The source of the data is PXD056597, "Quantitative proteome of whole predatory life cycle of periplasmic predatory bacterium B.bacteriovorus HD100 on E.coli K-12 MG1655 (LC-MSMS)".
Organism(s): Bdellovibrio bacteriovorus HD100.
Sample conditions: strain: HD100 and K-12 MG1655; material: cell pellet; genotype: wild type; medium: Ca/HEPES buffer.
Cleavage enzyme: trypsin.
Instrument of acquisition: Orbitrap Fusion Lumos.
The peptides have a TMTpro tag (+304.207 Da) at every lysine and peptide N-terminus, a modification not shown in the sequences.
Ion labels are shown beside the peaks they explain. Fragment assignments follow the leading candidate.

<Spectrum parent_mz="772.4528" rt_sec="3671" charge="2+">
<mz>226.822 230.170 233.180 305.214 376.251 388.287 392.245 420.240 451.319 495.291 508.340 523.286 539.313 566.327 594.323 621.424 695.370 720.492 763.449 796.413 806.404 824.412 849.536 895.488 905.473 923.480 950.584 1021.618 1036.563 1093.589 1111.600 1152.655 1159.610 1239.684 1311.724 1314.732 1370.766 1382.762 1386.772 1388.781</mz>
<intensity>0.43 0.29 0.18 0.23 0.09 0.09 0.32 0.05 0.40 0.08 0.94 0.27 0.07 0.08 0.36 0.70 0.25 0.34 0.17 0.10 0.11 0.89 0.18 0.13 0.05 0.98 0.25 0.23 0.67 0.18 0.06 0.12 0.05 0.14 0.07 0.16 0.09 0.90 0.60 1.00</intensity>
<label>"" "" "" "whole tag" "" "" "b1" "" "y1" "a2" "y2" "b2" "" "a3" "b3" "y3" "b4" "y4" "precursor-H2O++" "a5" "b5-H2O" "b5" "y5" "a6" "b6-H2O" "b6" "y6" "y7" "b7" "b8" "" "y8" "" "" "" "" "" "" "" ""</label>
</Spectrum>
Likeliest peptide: SMATEVIGK (0.99)
Theoretical neutral mass: 1542.8937 Da
Precursor mass error: -1.7 ppm
Intensity explained: 65%
Cleavages seen: 8 of 8
Protein match: Methyl-accepting chemotaxis protein (Bd3092, Q6MIQ9)
Residues: 474-482
Precursor neutral mass: 1542.891 Da
Residues whose order the peaks leave open: none